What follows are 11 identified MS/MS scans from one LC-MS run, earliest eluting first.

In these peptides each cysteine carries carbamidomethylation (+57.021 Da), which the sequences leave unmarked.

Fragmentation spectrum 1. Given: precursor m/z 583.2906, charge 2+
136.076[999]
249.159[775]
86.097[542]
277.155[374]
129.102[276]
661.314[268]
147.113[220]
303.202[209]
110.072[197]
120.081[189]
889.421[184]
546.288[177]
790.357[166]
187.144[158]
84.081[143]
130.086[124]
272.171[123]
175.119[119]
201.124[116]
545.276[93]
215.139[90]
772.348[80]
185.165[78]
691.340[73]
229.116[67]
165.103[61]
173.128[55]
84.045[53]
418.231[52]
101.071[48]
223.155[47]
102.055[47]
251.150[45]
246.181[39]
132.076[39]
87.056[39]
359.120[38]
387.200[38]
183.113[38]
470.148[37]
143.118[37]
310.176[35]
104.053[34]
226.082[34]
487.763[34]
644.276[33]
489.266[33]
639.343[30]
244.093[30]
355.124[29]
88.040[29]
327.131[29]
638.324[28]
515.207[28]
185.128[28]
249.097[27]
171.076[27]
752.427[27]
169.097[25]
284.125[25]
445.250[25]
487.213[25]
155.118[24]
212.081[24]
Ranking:
#1 YLVEDGADGVK (0.99)
Mods: none | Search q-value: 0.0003 | Precursor neutral mass: 1164.567 Da
Peak assignments: 84.045 [immonium E-H2O], 84.081 [immonium K-NH3], 86.097 [immonium L/I], 88.040 [immonium D], 102.055 [immonium E], 129.102 [y1-H2O], 130.086 [y1-NH3], 136.076 [immonium Y], 147.113 [y1], 201.124 [int(VE-CO)], 229.116 [int(VE)], 244.093 [int(DGA)], 246.181 [y2], 249.159 [a2], 277.155 [b2], 303.202 [y3], 359.120 [int(DGAD)], 418.231 [y4], 489.266 [y5], 546.288 [y6], 661.314 [y7], 772.348 [y8-H2O], 790.357 [y8], 889.421 [y9]

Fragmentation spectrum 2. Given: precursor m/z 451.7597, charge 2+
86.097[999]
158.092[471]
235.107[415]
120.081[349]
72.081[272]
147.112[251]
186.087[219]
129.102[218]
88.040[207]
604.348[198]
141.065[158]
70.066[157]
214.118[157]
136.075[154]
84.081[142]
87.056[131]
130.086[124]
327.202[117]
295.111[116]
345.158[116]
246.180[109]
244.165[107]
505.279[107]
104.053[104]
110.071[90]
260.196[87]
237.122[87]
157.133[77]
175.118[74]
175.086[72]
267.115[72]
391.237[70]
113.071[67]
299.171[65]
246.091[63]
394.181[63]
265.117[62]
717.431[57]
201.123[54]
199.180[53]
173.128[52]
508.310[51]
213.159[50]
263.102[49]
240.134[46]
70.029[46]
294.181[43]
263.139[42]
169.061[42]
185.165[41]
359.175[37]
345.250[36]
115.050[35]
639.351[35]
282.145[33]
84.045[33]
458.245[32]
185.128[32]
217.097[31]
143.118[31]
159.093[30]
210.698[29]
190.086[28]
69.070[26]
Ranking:
#1 NAIVNMLK (0.99)
Mods: none | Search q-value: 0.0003 | Precursor neutral mass: 901.505 Da
Peak assignments: 72.081 [immonium V], 84.081 [immonium K-NH3], 86.097 [immonium L/I], 87.056 [a1], 104.053 [immonium M], 129.102 [y1-H2O], 130.086 [y1-NH3], 147.112 [y1], 157.133 [int(AI-CO)], 158.092 [a2], 169.061 [b2-NH3], 185.128 [int(AI)], 185.165 [int(IV-CO)], 186.087 [b2], 213.159 [int(IV)], 214.118 [int(VN)], 246.091 [int(NM)], 260.196 [y2], 282.145 [b3-NH3], 299.171 [b3], 327.202 [int(IVN)], 345.158 [int(VNM)], 359.175 [int(NML)], 391.237 [y3], 458.245 [int(IVNM)], 505.279 [y4], 604.348 [y5], 717.431 [y6]

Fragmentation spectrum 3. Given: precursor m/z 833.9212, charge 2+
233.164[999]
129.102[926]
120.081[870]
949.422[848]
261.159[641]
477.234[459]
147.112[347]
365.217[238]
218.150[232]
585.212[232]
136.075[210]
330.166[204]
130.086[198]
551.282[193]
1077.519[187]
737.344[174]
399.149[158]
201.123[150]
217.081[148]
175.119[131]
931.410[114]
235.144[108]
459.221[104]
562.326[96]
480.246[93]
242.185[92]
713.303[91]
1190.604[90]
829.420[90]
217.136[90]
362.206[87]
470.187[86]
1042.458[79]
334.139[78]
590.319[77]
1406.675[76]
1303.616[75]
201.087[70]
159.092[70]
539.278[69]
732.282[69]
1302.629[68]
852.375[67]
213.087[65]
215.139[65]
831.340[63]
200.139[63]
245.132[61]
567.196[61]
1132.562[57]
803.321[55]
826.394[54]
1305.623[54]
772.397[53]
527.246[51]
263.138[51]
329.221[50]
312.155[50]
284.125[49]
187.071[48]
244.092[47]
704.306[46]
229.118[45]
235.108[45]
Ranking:
#1 FITDIKPDADADFAK (0.99)
Mods: none | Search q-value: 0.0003 | Precursor neutral mass: 1665.828 Da
Peak assignments: 120.081 [immonium F], 129.102 [y1-H2O], 130.086 [y1-NH3], 147.112 [y1], 187.071 [int(DA)], 200.139 [y2-H2O], 201.123 [y2-NH3], 213.087 [int(PD)], 215.139 [int(IT)], 217.081 [int(TD)], 218.150 [y2], 229.118 [int(DI)], 233.164 [a2], 242.185 [int(IK)], 261.159 [b2], 284.125 [int(PDA)], 312.155 [int(ITD-H2O)], 330.166 [int(ITD)], 334.139 [int(ADF)], 362.206 [b3], 365.217 [y3], 399.149 [int(PDAD)], 459.221 [b4-H2O], 470.187 [int(PDADA)], 477.234 [b4], 480.246 [y4], 551.282 [y5], 562.326 [a5], 585.212 [int(PDADAD)], 590.319 [b5], 737.344 [y7], 852.375 [y8], 931.410 [y9-H2O], 949.422 [y9], 1077.519 [y10], 1190.604 [y11], 1302.629 [b12], 1305.623 [y12], 1406.675 [y13]

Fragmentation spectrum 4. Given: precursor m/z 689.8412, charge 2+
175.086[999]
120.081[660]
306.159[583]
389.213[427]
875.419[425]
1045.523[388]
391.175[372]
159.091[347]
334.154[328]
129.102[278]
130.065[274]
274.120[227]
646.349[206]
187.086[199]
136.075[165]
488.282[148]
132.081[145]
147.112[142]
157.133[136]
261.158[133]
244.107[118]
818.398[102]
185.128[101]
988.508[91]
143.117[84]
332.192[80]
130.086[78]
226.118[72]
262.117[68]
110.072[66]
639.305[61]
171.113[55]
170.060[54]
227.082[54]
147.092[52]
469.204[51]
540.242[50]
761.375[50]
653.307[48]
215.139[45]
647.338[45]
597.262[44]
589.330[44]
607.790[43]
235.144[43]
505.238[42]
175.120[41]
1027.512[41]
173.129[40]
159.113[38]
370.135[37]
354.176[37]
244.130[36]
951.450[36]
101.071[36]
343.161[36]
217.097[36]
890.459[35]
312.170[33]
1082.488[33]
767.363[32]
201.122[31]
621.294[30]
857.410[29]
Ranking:
#1 FWGLGGDGTVGANK (0.99)
Mods: none | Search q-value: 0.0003 | Precursor neutral mass: 1377.668 Da
Peak assignments: 120.081 [immonium F], 129.102 [y1-H2O], 130.086 [y1-NH3], 143.117 [int(GL-CO)], 147.112 [y1], 159.091 [immonium W], 171.113 [int(GL)], 173.129 [int(TV-CO)], 201.122 [int(TV)], 244.107 [int(WG)], 244.130 [y2-NH3], 261.158 [y2], 306.159 [a2], 332.192 [y3], 334.154 [b2], 343.161 [int(LGGD)], 389.213 [y4], 391.175 [b3], 488.282 [y5], 589.330 [y6], 607.790 [y13-NH3 2+], 646.349 [y7], 761.375 [y8], 818.398 [y9], 857.410 [y10-H2O], 875.419 [y10], 988.508 [y11], 1027.512 [y12-H2O], 1045.523 [y12]

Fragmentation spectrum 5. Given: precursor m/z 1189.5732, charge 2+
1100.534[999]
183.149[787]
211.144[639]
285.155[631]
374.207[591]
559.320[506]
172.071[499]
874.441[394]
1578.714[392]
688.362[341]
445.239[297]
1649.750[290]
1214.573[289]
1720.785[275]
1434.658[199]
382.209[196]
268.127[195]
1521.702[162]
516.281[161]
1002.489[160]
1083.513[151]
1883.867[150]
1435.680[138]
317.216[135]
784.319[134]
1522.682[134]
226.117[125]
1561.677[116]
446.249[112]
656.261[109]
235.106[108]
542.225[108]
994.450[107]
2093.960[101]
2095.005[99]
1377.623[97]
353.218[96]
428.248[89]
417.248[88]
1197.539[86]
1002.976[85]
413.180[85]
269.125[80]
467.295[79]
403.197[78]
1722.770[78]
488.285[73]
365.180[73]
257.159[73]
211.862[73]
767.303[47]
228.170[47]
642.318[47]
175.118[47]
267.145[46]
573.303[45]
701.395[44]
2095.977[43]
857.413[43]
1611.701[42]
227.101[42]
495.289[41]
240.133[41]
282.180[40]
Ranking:
#1 NGLPIYAAGSGYNPEWENQGIK (0.99)
Mods: none | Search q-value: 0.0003 | Precursor neutral mass: 2377.132 Da
Peak assignments: 172.071 [b2], 183.149 [int(LP-CO)], 211.144 [int(LP)], 227.101 [int(PE)], 235.106 [int(YA)], 257.159 [a3], 267.145 [b3-H2O], 268.127 [b3-NH3], 285.155 [b3], 317.216 [y3], 365.180 [b4-NH3], 374.207 [int(PIY)], 382.209 [b4], 413.180 [int(PEW)], 428.248 [y4-NH3], 467.295 [a5], 495.289 [b5], 516.281 [int(PIYAA)], 542.225 [int(PEWE)], 559.320 [y5], 573.303 [int(PIYAAG)], 656.261 [int(PEWEN)], 688.362 [y6], 784.319 [int(PEWENQ)], 857.413 [y7-NH3], 874.441 [y7], 1083.513 [y9-NH3], 1100.534 [y9], 1197.539 [y10-NH3], 1214.573 [y10], 1377.623 [y11], 1434.658 [y12], 1521.702 [y13], 1561.677 [y14-NH3], 1578.714 [y14], 1649.750 [y15], 1720.785 [y16], 1883.867 [y17], 2093.960 [y19]

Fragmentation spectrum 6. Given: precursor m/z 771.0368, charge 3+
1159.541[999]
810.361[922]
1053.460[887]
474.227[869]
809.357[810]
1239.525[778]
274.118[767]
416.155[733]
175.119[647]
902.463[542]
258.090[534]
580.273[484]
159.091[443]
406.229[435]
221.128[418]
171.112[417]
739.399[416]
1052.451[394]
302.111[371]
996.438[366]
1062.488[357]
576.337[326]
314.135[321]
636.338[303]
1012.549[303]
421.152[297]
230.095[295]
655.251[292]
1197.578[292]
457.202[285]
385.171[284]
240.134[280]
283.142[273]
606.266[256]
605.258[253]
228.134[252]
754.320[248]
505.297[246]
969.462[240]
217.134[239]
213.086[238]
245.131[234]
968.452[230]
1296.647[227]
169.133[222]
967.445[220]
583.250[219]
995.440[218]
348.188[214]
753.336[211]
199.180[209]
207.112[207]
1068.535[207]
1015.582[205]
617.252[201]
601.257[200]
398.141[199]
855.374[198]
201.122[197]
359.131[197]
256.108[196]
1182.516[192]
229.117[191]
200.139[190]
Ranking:
#1 AVSFPDTAYSLPCYYAVTGTK (0.90)
Mods: only the fixed ones | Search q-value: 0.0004 | Precursor neutral mass: 2310.089 Da
Peak assignments: 171.112 [b2], 240.134 [b3-H2O], 406.229 [y4], 505.297 [y5], 576.337 [y6], 580.273 [y10 2+], 739.399 [y7], 902.463 [y8], 1062.488 [y9], 1159.541 [y10]

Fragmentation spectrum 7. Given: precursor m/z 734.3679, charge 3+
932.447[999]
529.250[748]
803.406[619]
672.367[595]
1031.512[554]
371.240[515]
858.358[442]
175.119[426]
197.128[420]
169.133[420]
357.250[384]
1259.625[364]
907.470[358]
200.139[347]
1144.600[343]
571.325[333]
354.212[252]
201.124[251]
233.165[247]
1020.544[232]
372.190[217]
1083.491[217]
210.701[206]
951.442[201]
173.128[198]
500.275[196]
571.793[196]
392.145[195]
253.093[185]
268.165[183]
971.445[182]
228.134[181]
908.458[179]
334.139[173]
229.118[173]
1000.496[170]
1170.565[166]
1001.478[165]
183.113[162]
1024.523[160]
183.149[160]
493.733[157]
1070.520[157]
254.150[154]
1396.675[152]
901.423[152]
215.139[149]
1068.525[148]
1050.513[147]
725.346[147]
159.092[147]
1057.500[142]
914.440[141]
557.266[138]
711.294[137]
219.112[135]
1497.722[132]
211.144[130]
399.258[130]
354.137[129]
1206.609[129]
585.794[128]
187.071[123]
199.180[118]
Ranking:
#1 AKFDELTHDLVEMTAEPVR (0.99)
Mods: none | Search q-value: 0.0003 | Precursor neutral mass: 2200.082 Da
Peak assignments: 169.133 [int(PV-CO)], 175.119 [y1], 183.113 [b2-NH3], 197.128 [int(PV)], 200.139 [b2], 201.124 [int(DL-CO)], 215.139 [int(LT)], 229.118 [int(DL)], 253.093 [int(HD)], 354.137 [int(THD)], 354.212 [y3-NH3], 371.240 [y3], 392.145 [int(FDE)], 500.275 [y4], 529.250 [b9 2+], 571.325 [y5], 585.794 [b10 2+], 672.367 [y6], 803.406 [y7], 914.440 [y8-H2O], 932.447 [y8], 1001.478 [y17 2+], 1031.512 [y9], 1057.500 [b9], 1144.600 [y10], 1170.565 [b10], 1259.625 [y11], 1396.675 [y12], 1497.722 [y13]

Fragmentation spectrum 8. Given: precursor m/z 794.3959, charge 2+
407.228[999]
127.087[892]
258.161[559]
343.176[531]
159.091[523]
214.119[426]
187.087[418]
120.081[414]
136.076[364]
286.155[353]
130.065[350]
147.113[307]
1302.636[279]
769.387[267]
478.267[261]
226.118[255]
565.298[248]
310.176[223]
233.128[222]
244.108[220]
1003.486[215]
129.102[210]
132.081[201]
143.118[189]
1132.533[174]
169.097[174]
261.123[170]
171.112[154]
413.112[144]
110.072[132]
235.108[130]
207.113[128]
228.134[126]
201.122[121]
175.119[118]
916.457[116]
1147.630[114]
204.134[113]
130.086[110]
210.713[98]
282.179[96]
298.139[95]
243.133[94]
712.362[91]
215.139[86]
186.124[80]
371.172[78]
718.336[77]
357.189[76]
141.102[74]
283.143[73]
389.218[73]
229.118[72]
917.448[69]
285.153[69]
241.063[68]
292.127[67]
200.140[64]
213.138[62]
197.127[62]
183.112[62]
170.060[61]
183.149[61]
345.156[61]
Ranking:
#1 VWGLESFGFSAPYK (0.99)
Mods: none | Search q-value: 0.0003 | Precursor neutral mass: 1586.777 Da
Peak assignments: 120.081 [immonium F], 129.102 [y1-H2O], 130.086 [y1-NH3], 136.076 [immonium Y], 141.102 [int(AP-CO)], 143.118 [int(GL-CO)], 147.113 [y1], 159.091 [immonium W], 169.097 [int(AP)], 171.112 [int(GL)], 207.113 [int(SF-CO)], 215.139 [int(LE-CO)], 233.128 [int(PY-CO)], 235.108 [int(SF)], 243.133 [int(LE)], 244.108 [int(WG)], 258.161 [a2], 261.123 [int(PY)], 286.155 [b2], 292.127 [int(SFG)], 310.176 [y2], 343.176 [b3], 357.189 [int(WGL)], 389.218 [y3-H2O], 407.228 [y3], 478.267 [y4], 565.298 [y5], 712.362 [y6], 769.387 [y7], 916.457 [y8], 1003.486 [y9], 1132.533 [y10], 1302.636 [y12]

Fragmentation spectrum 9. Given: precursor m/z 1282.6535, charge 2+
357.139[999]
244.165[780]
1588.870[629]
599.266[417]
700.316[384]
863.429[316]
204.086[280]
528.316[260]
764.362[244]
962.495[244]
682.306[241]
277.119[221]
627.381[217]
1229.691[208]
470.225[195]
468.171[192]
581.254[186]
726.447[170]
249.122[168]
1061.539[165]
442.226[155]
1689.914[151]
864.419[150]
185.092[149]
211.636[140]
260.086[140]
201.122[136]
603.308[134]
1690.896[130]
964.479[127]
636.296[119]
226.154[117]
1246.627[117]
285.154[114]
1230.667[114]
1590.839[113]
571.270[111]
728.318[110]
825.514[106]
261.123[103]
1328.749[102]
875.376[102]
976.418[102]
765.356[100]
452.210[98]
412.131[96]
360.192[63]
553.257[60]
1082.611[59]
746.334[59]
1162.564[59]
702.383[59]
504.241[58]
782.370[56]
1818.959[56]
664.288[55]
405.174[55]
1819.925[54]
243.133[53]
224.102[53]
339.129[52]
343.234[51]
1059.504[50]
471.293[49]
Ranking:
#1 FEPSGDLETPYVFEQVVVGGAVPK (0.99)
Mods: none | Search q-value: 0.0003 | Precursor neutral mass: 2563.292 Da
Peak assignments: 226.154 [y2-H2O], 244.165 [y2], 249.122 [a2], 260.086 [int(SGD)], 277.119 [b2], 285.154 [int(VGGA)], 343.234 [y3], 357.139 [int(PSGD)], 360.192 [int(PYV)], 405.174 [int(FEQ)], 470.225 [int(PSGDL)], 471.293 [y5], 504.241 [int(VFEQ)], 528.316 [y6], 599.266 [int(PSGDLE)], 627.381 [y7], 726.447 [y8], 728.318 [b7-H2O], 746.334 [b7], 764.362 [int(PYVFEQ)], 825.514 [y9], 875.376 [b8], 976.418 [b9], 1082.611 [y11], 1229.691 [y12], 1328.749 [y13], 1588.870 [y15], 1689.914 [y16], 1818.959 [y17]

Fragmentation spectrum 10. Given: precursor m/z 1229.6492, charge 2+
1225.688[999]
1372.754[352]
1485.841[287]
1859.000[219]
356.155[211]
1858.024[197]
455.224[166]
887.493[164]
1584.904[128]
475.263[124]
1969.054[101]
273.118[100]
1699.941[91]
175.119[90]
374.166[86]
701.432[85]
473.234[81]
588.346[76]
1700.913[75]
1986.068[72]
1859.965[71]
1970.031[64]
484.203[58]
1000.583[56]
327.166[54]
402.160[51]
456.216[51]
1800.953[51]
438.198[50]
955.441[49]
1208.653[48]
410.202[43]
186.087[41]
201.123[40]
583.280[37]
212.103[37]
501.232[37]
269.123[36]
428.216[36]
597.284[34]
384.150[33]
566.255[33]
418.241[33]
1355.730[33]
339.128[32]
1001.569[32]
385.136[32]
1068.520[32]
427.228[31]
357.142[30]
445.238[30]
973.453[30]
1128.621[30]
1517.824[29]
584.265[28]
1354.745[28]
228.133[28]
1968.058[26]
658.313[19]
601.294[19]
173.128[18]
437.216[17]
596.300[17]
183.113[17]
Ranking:
#1 SGQTVQGTDVLFPQIGEIIGGSVR (0.99)
Mods: none | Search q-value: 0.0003 | Precursor neutral mass: 2457.284 Da
Peak assignments: 173.128 [int(TV-CO)], 175.119 [y1], 183.113 [int(TV-H2O)], 186.087 [int(GQ)], 201.123 [int(TV)], 228.133 [int(VQ)], 273.118 [b3], 356.155 [b4-H2O], 357.142 [b4-NH3], 374.166 [b4], 402.160 [int(QGTD)], 418.241 [y4], 428.216 [int(QIGE)], 445.238 [a5], 455.224 [b5-H2O], 456.216 [b5-NH3], 473.234 [b5], 475.263 [y5], 583.280 [b6-H2O], 584.265 [b6-NH3], 588.346 [y6], 601.294 [b6], 658.313 [b7], 701.432 [y7], 887.493 [y9], 955.441 [b10-H2O], 973.453 [b10], 1000.583 [y10], 1068.520 [b11-H2O], 1128.621 [y11], 1208.653 [y12-NH3], 1225.688 [y12], 1354.745 [y13-H2O], 1355.730 [y13-NH3], 1372.754 [y13], 1485.841 [y14], 1584.904 [y15], 1699.941 [y16], 1800.953 [y17], 1858.024 [y18], 1968.058 [y19-H2O], 1969.054 [y19-NH3], 1986.068 [y19]

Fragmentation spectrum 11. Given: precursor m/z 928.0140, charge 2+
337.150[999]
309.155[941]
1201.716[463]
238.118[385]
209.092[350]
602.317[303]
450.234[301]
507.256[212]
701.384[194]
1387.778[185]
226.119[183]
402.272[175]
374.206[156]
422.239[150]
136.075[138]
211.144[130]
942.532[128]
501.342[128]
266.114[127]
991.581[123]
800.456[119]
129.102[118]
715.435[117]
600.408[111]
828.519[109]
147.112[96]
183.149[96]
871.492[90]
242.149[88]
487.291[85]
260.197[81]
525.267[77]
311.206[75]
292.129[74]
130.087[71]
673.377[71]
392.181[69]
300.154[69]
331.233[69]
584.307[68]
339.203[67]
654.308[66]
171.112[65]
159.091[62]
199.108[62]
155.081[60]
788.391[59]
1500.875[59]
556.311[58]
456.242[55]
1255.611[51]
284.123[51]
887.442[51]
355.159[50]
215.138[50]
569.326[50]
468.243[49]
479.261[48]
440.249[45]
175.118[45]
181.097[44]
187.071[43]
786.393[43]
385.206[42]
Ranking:
#1 EPGALGEPLYLDVVAALK (0.99)
Mods: none | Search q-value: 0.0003 | Precursor neutral mass: 1854.013 Da
Peak assignments: 129.102 [y1-H2O], 130.087 [y1-NH3], 136.075 [immonium Y], 147.112 [y1], 155.081 [int(PG)], 171.112 [int(LG)], 183.149 [int(PL-CO)], 187.071 [int(GE)], 199.108 [a2], 209.092 [b2-H2O], 211.144 [int(PL)], 226.119 [int(PGA)], 242.149 [int(GAL)], 260.197 [y2], 266.114 [b3-H2O], 284.123 [b3], 300.154 [int(LGE)], 331.233 [y3], 337.150 [b4-H2O], 339.203 [int(PGAL)], 355.159 [b4], 374.206 [int(PLY)], 385.206 [int(DVVA)], 392.181 [int(YLD)], 402.272 [y4], 440.249 [a5], 450.234 [b5-H2O], 468.243 [b5], 487.291 [y9-H2O 2+], 501.342 [y5], 507.256 [b6-H2O], 525.267 [b6], 600.408 [y6], 602.317 [int(PLYLD)], 654.308 [b7], 701.384 [int(PLYLDV)], 715.435 [y7], 828.519 [y8], 991.581 [y9], 1201.716 [y11], 1255.611 [b12], 1387.778 [y13], 1500.875 [y14]

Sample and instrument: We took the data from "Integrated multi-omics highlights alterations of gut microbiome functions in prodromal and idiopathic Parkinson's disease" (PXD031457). Fecal proteins reduced (DTT), alkylated (iodoacetamide), SP3 bead clean-up, trypsin digestion, two peptide elution fractions; nanoLC on Acclaim PepMap C18 coupled via TriVersa NanoMate to Q Exactive HF, full MS 350-1550 m/z at 120,000 resolution, label-free. Sample details: organism: human gut metagenome; material: feces. The peptides result from digestion with trypsin. Instrument = Q Exactive HF.